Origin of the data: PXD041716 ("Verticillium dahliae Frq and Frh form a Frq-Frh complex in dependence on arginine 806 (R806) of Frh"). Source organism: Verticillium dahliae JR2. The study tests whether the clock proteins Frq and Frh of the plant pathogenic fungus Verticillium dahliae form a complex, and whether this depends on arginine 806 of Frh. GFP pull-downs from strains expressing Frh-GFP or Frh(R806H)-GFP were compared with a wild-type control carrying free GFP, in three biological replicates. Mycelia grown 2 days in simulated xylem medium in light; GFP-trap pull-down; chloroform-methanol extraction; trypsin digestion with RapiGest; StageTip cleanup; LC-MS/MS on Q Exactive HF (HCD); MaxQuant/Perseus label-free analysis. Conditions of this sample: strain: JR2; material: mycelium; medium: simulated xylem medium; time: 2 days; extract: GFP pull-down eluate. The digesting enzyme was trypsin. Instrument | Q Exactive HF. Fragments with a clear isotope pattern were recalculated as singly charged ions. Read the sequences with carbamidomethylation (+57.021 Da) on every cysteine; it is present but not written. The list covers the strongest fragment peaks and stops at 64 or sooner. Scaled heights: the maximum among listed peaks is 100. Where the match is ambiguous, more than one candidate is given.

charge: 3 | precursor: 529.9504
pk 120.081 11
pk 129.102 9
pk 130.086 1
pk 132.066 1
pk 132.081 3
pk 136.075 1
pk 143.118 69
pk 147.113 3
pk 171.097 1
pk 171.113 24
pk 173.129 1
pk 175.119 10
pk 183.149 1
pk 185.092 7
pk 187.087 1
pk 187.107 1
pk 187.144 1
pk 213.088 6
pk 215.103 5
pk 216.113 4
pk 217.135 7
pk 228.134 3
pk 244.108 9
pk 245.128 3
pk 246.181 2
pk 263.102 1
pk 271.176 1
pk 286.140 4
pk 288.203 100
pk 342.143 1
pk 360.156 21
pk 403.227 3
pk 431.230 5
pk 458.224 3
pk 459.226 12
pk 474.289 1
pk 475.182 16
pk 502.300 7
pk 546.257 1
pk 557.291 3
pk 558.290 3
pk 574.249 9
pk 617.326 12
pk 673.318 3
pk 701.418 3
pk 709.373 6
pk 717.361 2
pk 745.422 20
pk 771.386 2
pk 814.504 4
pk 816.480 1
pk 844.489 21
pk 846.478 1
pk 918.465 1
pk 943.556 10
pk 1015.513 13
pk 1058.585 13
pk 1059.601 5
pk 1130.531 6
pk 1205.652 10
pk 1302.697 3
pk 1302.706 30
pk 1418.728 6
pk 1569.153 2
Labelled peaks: {"y1": 175.12, "y2": 288.20, "y3": 403.23, "y4": 502.30, "y5": 617.33, "y6": 745.42, "y7": 844.49, "y8": 943.56, "y9": 1058.59, "y10": 1205.65, "y11": 1302.71, "y12²⁺": 709.37, "b2": 171.11, "b3": 286.14, "y2-NH3": 271.18, "a2": 143.12, "internal-DP-CO": 185.09, "internal-VD-CO": 187.11, "internal-DP": 213.09, "internal-VD": 215.10, "internal-PF-CO": 217.14, "internal-PF": 245.13, "internal-FD": 263.10, "internal-DPF": 360.16, "internal-KDVD": 458.22, "internal-VDPF": 459.23, "internal-DPFD": 475.18, "internal-PFDVV": 558.29, "Imm-F": 120.08}
Best candidate: AVDPFDVVKDVDIR (0.99)
Molecular formula: C71H114N18O23 | Calculated mass: 1586.8304 Da | Precursor mass error: -0.7 ppm | Matched intensity: 79% | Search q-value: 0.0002 | Observed mass: 1586.829 Da | Order not fixed by the main ion series: A1-V2